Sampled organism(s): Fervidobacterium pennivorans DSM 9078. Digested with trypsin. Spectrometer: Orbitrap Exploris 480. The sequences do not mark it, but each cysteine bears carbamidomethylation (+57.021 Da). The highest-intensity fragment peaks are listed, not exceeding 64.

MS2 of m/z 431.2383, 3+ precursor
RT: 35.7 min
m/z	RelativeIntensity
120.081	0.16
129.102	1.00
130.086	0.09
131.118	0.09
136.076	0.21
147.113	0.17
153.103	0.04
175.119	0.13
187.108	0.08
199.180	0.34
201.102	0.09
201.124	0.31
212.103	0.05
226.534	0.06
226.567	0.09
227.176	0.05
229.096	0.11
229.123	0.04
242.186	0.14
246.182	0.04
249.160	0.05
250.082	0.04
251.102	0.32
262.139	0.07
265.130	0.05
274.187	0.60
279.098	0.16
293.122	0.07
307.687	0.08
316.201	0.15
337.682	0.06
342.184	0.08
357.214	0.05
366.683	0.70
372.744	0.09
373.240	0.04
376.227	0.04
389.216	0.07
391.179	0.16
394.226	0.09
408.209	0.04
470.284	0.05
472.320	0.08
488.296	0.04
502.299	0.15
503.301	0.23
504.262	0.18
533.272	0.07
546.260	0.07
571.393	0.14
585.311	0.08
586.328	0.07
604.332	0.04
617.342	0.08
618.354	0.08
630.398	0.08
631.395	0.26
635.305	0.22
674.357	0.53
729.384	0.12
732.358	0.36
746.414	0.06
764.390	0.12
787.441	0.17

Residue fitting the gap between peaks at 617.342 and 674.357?
The step is 57.015; glycine (G) has residue mass 57.021 and matches it.

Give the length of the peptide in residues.
The peptide has 11 residues.

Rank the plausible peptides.
LIDYIGENARK [0.99]

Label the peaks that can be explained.
147.113 [y_1+]; 488.296 [y_4+]; 617.342 [y_5+]; 674.357 [y_6+]; 337.682 [y_6++]; 787.441 [y_7+]; 394.226 [y_7++]; 533.272 [y_9++]; 227.176 [b_2+]; 618.354 [b_5+]; 129.102 [y_1-H2O+]; 130.086 [y_1-NH3+]; 470.284 [y_4-H2O+]; 199.180 [a_2+]; 136.076 [Y immonium]
Another precursor seems to contribute: DLKLDVR/2 at m/z 429.76, with 175.119 [y_1+]; 274.187 [y_2+]; 357.214 [b_3+]; 389.216 [y_3+]; 502.299 [y_4+]; 630.398 [y_5+]